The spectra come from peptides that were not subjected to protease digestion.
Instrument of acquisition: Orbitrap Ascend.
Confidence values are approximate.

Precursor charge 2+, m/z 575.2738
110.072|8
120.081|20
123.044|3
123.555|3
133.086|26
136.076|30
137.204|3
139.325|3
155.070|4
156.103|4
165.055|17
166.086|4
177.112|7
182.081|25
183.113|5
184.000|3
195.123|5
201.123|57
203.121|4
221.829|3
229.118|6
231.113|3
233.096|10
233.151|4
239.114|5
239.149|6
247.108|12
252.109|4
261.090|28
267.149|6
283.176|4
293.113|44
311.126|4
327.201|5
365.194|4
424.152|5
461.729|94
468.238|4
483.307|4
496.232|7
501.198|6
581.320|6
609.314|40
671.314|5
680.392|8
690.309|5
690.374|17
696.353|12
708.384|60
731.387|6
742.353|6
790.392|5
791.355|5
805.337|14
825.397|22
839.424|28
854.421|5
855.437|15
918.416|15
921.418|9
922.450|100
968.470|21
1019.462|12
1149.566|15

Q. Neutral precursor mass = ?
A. First m/z − 1.00728, then × 2: 1148.533 Da.

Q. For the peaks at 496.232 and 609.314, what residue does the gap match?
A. Gap of 113.082 observed, consistent with residue mass 113.084 for leucine or isoleucine (L/I).

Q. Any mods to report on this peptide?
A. Nope.

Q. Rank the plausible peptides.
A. HTAWLVMEY (0.99)

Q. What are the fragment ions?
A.
ion	m/z
imm(H)	110.07
imm(Y)	136.08
y1	182.08
b2	239.11
y2-H2O	293.11
y2	311.13
y3-H2O	424.15
a4	468.24
b4	496.23
a5	581.32
b5	609.31
a6	680.39
b6-H2O	690.37
b6	708.38
b7	839.42
b8	968.47

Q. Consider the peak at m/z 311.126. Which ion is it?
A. m/z 311.126 is identified as y2, representing the last 2 residues (EY), charge 1+.

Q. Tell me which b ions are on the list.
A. b2, b4, b5, b6, b7 and b8.

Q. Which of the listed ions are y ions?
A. y1 and y2.

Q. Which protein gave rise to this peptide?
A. Serine/threonine-protein kinase TAO1 (TAOK1, Q7L7X3), residues 99 to 107; the same sequence is also encoded elsewhere (other genes: 2).